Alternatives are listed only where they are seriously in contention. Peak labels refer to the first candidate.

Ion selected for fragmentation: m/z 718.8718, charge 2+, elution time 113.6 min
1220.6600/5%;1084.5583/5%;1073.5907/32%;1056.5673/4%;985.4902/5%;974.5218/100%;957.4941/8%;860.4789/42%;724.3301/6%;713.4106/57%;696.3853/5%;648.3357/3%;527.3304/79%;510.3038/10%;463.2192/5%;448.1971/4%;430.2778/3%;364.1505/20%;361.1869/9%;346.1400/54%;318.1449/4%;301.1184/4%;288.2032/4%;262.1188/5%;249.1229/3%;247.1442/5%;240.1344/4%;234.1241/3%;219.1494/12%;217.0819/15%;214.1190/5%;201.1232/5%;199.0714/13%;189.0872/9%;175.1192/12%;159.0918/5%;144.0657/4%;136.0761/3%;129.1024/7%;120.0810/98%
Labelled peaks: immonium F 120.0810; immonium W 159.0918; y1 175.1192; a2 189.0872; b2-H2O 199.0714; int(VN) 214.1190; b2 217.0819; int(FV-CO) 219.1494; int(NF-CO) 234.1241; int(PAA) 240.1344; int(FV) 247.1442; int(TF) 249.1229; int(NF) 262.1188; y2 288.2032; b3-H2O 346.1400; int(FVN) 361.1869; b3 364.1505; y4 430.2778; int(NFW) 448.1971; b4 463.2192; y5-NH3 510.3038; y5 527.3304; y6-NH3 696.3853; y6 713.4106; b6 724.3301; y7 860.4789; y8-NH3 957.4941; y8 974.5218; y9-NH3 1056.5673; y9 1073.5907; y10 1220.6600
Possible peptides:
  DTFVNFWPAALR: 99%
Modified residues: none | Formula: C69H97N17O17 | Mass error: +2.9 ppm | Share of listed intensity explained: 94% | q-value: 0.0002 | Neutral mass: 1435.729 Da | Stretches of unproven order: D1-T2

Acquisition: The protease used was Asp-N. Fragmentation by HCD; spectra measured on Orbitrap Exploris 480.